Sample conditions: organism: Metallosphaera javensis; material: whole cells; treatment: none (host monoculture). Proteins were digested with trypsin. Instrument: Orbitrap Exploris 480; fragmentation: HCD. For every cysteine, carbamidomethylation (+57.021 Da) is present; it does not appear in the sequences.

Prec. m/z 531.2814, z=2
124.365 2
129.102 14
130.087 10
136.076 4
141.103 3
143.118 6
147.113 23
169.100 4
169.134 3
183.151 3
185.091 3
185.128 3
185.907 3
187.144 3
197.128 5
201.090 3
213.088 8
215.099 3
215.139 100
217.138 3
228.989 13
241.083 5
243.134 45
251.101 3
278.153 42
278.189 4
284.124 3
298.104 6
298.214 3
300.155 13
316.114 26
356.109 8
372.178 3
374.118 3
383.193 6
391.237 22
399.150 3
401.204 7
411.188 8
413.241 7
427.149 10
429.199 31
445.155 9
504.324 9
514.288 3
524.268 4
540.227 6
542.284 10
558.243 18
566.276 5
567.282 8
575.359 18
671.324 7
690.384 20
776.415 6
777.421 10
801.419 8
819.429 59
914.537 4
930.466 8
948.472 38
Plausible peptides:
  LEEDALIMK | 0.99
PTMs: none
Error: +0.8 ppm
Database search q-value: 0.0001
Neutral mass: 1060.548 Da
Explained peaks: y1-H2O 129.102 | y1-NH3 130.087 | y1 147.113 | int. AL 185.128 | a2 215.139 | b2 243.134 | y2 278.153 | int. EDA-H2O 298.104 | int. ALI 298.214 | int. DAL 300.155 | int. EDA 316.114 | int. EED-H2O 356.109 | b3 372.178 | int. EED 374.118 | y3 391.237 | int. DALI 413.241 | int. EDAL 429.199 | int. EEDA 445.155 | y4 504.324 | b5-H2O 540.227 | b5 558.243 | y5 575.359 | b6 671.324 | y6 690.384 | y7-H2O 801.419 | y7 819.429 | y8-H2O 930.466 | y8 948.472